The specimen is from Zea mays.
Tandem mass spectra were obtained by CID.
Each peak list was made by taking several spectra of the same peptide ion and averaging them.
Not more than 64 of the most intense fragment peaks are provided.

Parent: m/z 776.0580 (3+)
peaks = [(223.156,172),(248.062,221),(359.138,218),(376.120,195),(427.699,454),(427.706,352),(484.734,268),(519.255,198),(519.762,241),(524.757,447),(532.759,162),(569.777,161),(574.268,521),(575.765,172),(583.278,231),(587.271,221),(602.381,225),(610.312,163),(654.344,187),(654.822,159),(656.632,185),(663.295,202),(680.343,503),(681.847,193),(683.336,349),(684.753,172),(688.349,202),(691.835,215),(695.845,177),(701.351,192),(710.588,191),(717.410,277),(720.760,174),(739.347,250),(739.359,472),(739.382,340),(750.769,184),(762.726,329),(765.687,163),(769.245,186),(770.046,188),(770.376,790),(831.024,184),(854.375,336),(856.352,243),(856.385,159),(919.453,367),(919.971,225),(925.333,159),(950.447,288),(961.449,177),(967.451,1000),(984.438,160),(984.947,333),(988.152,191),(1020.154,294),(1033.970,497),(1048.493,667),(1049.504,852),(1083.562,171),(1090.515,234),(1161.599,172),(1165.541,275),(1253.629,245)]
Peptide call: C(+57.02)SQIHIDLPTLSDEDKDVIK
Conf.: very high
Modifications: carbamidomethylation on C1; Formula: C99H164N26O36S; Share of listed intensity explained: 59%
Annotated peaks: b8 at 967.45, y9 isotope at 1049.50, precursor-NH3+++ at 770.38, y9 at 1048.49, b10-H2O++ at 574.27, y12++ at 680.34, b18++ at 1033.97, b6 at 739.36, b7++ at 427.70, y9++ at 524.76, y16++ at 919.45, b12++ at 683.34, b7 at 854.38, b17++ isotope at 984.95, b8-NH3 at 950.45, y6 at 717.41, b10 at 1165.54, b19++ at 1090.52, b10++ at 583.28, y16++ isotope at 919.97, y5 at 602.38, b2 at 248.06, b3 at 376.12, precursor-H2O+++ at 770.05, y8 at 961.45, y10 at 1161.60, y19++ at 1083.56, b9++ at 532.76, b17++ at 984.44